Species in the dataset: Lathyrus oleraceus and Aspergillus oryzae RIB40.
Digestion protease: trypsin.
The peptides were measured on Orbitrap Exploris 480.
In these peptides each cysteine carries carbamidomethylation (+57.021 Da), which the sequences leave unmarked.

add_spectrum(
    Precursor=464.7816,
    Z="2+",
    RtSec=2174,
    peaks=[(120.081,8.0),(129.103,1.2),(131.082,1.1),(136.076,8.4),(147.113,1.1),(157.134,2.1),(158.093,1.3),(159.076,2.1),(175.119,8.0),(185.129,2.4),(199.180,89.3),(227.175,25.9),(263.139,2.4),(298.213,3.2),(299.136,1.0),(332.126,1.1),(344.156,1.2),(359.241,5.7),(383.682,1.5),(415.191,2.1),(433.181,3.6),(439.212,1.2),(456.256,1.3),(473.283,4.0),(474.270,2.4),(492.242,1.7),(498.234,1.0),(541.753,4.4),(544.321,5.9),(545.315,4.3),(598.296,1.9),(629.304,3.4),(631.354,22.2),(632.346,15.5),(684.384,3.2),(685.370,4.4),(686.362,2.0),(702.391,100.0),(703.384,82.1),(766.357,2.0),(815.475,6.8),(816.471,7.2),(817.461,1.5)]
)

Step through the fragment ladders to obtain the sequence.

The precursor at m/z 464.7816 with charge 2+ has a neutral mass of 927.549 Da.

With water plus a proton (19.018) as the starting point, the y ladder from the C-terminus reads:
y1 175.119: +156.101 = R
y3 359.241: +184.122 = a gap that could be A + L/I
y4 473.283: +114.042 = N
y5 544.321: +71.038 = A
y6 631.354: +87.033 = S
y7 702.391: +71.037 = A
y8 815.475: +113.084 = L/I
What is left from the last y ion to MH+: 113.08 = L/I

From the N-terminus, the b series, with one proton (1.007) as its origin:
b2 227.175: +226.168 = tentatively L/I + L/I
b3 298.213: +71.038 = A

These singly charged ions give only part of the sequence: LLASAN[184.122 Da]R. I and L are not distinguished.

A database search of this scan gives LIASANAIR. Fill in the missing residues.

- AI: calculated 184.121, observed 184.122
Peptide mass: 927.550 Da (calculated).

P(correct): 0.99
Identified fragments:
ion	m/z
y_7	702.391
a_2	199.180
b_2	227.175
y_6	631.354
y_1	175.119
y_8	815.475
y_5	544.321
y_3	359.241
y_7-NH3	685.370
y_4	473.283
y_7-H2O	684.384
b_3	298.213
internal-IA	185.129
internal-AS	159.076
internal-IA-CO	157.134
y_4-NH3	456.256
y_1-NH3	158.093
internal-ASAN	344.156
internal-AS-CO	131.082